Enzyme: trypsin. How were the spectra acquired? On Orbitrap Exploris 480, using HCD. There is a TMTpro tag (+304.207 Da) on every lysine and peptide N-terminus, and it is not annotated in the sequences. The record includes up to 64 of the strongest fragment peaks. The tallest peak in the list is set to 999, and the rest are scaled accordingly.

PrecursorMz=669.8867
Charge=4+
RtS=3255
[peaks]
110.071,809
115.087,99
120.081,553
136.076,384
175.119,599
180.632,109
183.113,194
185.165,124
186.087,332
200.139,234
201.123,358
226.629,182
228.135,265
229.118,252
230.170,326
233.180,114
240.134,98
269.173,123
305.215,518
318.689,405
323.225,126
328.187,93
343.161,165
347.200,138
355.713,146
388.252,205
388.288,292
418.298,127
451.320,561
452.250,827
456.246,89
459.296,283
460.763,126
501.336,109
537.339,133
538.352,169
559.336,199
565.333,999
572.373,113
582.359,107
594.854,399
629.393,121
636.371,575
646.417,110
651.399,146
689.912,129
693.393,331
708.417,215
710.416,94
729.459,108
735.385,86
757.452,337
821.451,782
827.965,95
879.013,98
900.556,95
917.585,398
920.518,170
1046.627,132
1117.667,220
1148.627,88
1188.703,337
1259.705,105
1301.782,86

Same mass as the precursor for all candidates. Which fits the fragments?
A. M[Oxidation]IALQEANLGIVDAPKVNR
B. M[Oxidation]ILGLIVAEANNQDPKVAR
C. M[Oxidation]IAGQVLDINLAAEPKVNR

Choose C, M[Oxidation]IAGQVLDINLAAEPKVNR. Count the b and y ions that match: 6 for A, 5 for B and 19 for C.

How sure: secure
Annotated peaks: 175.12 (y1), 186.09 (internal GQ), 200.14 (internal QV-CO), 201.12 (internal LD-CO), 228.14 (internal QV), 229.12 (internal LD), 305.22 (whole tag), 328.19 (internal VLD), 343.16 (internal DIN), 452.25 (b1), 456.25 (internal QVLD), 459.30 (y5^2+), 501.34 (b2-CH4SO), 537.34 (a2), 559.34 (y7^2+), 565.33 (b2), 572.37 (b3-CH4SO), 594.85 (y8^2+), 629.39 (b4-CH4SO), 636.37 (b3), 646.42 (internal KVN), 651.40 (y9^2+), 693.39 (b4), 708.42 (y10^2+), 757.45 (b5-CH4SO), 821.45 (b5), 879.01 (y13^2+), 900.56 (y5-NH3), 917.59 (y5), 920.52 (b6), 1046.63 (y6), 1117.67 (y7), 1148.63 (b8), 1188.70 (y8), 1301.78 (y9)